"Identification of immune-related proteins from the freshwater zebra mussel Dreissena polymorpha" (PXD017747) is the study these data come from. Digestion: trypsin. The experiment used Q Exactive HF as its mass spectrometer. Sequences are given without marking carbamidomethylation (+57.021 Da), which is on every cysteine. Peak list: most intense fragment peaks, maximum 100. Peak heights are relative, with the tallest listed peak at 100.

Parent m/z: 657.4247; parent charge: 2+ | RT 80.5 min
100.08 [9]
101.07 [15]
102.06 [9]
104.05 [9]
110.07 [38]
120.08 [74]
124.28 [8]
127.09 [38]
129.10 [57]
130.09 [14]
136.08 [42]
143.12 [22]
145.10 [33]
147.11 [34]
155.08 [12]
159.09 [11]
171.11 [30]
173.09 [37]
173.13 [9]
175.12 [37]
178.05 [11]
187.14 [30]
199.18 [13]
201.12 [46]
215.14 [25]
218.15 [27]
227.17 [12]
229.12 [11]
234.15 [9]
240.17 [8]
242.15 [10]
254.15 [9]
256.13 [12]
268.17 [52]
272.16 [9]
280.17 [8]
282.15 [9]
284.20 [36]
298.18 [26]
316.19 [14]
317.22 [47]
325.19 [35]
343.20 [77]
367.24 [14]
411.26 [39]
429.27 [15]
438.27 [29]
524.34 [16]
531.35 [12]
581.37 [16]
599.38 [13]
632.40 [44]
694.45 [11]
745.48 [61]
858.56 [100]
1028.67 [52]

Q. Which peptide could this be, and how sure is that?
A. ATIGILITTIVAK 0.99

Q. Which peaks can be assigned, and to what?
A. 129.10 = y1-H2O, 130.09 = y1-NH3, 143.12 = internal-IG-CO, 145.10 = a2, 147.11 = y1, 155.08 = b2-H2O, 171.11 = internal-IG, 173.09 = b2, 187.14 = internal-TI-CO, 199.18 = internal-IL-CO, 201.12 = y2-NH3, 215.14 = internal-TI, 218.15 = y2, 227.17 = internal-IL, 254.15 = internal-TIG-H2O, 268.17 = b3-H2O, 272.16 = internal-TIG, 284.20 = internal-IGI, 298.18 = internal-ITT-H2O, 316.19 = internal-ITT, 317.22 = y3, 325.19 = b4-H2O, 343.20 = b4, 429.27 = internal-LITT, 438.27 = b5-H2O, 531.35 = y5, 632.40 = y6, 745.48 = y7, 858.56 = y8, 1028.67 = y10